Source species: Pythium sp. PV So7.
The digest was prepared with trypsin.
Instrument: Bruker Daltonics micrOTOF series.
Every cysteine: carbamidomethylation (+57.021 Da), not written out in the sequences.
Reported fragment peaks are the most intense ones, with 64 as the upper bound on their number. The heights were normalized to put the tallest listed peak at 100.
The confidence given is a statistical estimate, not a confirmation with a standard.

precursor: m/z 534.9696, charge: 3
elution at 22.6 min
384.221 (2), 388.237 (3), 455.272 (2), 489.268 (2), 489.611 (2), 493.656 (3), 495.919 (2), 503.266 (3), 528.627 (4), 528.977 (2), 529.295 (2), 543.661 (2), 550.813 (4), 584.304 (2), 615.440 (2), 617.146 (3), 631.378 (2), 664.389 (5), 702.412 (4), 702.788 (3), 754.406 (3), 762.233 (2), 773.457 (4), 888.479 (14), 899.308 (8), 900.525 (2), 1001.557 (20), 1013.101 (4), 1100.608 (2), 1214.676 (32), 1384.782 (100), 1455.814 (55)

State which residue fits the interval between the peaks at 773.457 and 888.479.
Gap: 115.022 | Match: aspartate (D) | Residue mass: 115.027

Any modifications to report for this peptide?
No.

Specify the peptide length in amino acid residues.
Its length is 16 residues.

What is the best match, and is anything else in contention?
FAGINVIDAAKDAGLK
Assignment confidence: 99%
Next best: none

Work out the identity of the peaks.
y6 (631.378), y7 (702.412), y8 (773.457), y9 (888.479), y10 (1001.557), y12 (1214.676), y13^2 (664.389), y14 (1384.782), y15 (1455.814), b5 (503.266), b11 (1100.608), b11^2 (550.813), p-NH3^3 (529.295)

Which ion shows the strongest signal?
The ion observed at m/z 1384.782 is y14. It represents the last 14 residues (GINVIDAAKDAGLK), charge 1+.

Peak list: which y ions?
y6, y7, y8, y9, y10, y12, y13, y14 and y15.

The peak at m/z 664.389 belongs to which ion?
Ion y13^2 is the peak at m/z 664.389: the last 13 residues (INVIDAAKDAGLK), charge 2+.